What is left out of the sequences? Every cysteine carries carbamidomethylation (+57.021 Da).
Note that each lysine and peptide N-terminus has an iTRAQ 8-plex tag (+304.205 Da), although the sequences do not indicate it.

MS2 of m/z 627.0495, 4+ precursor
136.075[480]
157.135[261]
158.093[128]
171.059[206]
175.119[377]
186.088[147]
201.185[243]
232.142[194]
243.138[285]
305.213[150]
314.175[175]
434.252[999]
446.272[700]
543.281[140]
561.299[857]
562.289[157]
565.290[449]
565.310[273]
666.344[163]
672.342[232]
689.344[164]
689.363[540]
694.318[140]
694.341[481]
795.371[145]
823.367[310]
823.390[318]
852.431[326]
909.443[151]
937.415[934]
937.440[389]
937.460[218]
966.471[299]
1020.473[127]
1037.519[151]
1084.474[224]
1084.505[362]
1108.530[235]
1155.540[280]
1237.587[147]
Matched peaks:
| m/z | ion |
|---|---|
| 175.119 | y1 +R |
| 232.142 | y2 +G |
| 446.272 | y4 +TI |
| 561.299 | y5 +D |
| 689.363 | y6 +Q |
| 852.431 | y7 +Y |
| 966.471 | y8 +N |
| 1037.519 | y9 +A |
| 1108.530 | y10 +A |
| 1237.587 | y11 +E |
| 434.252 | b1 +E |
| 565.290 | b2 +M |
| 694.341 | b3 +E |
| 823.390 | b4 +E |
| 937.415 | b5 +N |
| 1084.505 | b6 +F |
| 1155.540 | b7 +A |
| 158.093 | y1-NH3 |
| 543.281 | y5-H2O |
| 672.342 | y6-NH3 |
| 1020.473 | y9-NH3 |
| 666.344 | a3 |
| 186.088 | internal AN |
| 314.175 | internal ALE |
| 136.075 | immonium Y |
| 305.213 | intact tag |
Candidate sequences:
1. EMEENFALEAANYQDTIGR (99%)
Monoisotopic mass: 2504.1796 Da
Intensity explained: 75%
Backbone bonds with an ion: 17 of 18
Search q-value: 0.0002
Protein: Vimentin (Vim, P20152)
Protein positions: 346-364
Precursor neutral mass: 2504.169 Da
Residues the ladder does not order: T16-I17

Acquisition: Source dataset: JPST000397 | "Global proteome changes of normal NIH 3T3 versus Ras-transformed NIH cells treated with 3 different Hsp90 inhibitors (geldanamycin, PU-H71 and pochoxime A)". The sample comes from Mus musculus. The digest was prepared with trypsin. Note that the instrument was TripleTOF 5600.